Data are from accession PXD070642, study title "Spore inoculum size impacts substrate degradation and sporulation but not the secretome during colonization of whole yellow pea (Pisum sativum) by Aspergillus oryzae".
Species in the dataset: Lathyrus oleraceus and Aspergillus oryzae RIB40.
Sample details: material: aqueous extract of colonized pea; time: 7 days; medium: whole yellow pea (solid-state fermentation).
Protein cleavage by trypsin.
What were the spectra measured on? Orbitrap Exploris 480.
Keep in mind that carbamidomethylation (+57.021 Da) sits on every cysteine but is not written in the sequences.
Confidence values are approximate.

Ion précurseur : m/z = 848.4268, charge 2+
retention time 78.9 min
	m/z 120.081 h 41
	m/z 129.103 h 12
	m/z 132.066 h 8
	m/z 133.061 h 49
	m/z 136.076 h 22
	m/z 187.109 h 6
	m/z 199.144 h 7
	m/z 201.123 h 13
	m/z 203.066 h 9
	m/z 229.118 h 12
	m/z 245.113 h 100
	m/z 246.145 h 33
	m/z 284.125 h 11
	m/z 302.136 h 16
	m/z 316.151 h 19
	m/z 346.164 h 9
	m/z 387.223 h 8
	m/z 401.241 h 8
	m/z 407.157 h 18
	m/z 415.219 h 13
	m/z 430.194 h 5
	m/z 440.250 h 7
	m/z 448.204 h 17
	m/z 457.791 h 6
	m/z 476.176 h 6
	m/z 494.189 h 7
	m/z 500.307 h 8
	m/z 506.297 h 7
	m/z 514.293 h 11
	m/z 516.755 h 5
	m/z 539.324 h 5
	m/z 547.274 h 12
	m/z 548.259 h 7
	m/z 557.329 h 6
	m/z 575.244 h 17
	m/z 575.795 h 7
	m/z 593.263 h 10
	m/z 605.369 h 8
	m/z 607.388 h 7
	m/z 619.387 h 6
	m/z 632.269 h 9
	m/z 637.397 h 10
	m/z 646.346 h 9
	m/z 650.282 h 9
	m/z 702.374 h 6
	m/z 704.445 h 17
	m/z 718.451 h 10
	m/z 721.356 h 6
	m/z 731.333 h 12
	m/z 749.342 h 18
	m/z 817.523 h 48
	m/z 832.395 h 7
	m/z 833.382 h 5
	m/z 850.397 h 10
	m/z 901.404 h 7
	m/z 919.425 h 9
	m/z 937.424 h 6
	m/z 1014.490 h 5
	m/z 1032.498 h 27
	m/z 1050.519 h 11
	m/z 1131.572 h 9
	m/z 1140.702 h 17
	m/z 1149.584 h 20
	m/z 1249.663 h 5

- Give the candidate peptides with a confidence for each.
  {"SGFDSVGVTSIVVSDLN": "99%"}

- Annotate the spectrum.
  133.061 = y1, 246.145 = y2, 448.204 = y4, 547.274 = y5, 646.346 = y6, 407.157 = b4, 494.189 = b5, 593.263 = b6, 650.282 = b7, 749.342 = b8, 850.397 = b9, 937.424 = b10, 1050.519 = b11, 1149.584 = b12, 229.118 = y2-NH3, 430.194 = y4-H2O, 476.176 = b5-H2O, 575.244 = b6-H2O, 632.269 = b7-H2O, 731.333 = b8-H2O, 832.395 = b9-H2O, 919.425 = b10-H2O, 1032.498 = b11-H2O, 1131.572 = b12-H2O, 721.356 = a8, 187.109 = internal-SV, 199.144 = internal-VV, 201.123 = internal-VT, 203.066 = internal-DS, 284.125 = internal-DSV-H2O, 302.136 = internal-DSV, 316.151 = internal-SDL, 401.241 = internal-VTSI, 415.219 = internal-VSDL, 120.081 = imm. F

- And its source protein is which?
  Cell wall mannoprotein 1 (AO090023000804, Q2UGK8, Aspergillus oryzae), residues 167 to 183.

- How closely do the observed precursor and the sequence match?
  The theoretical m/z is 848.4254, which gives an error of +1.6 ppm.

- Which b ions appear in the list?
  b4, b5, b6, b7, b8, b9, b10, b11 and b12.

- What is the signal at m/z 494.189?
  m/z 494.189 represents b5, namely the first 5 residues (SGFDS), charge 1+.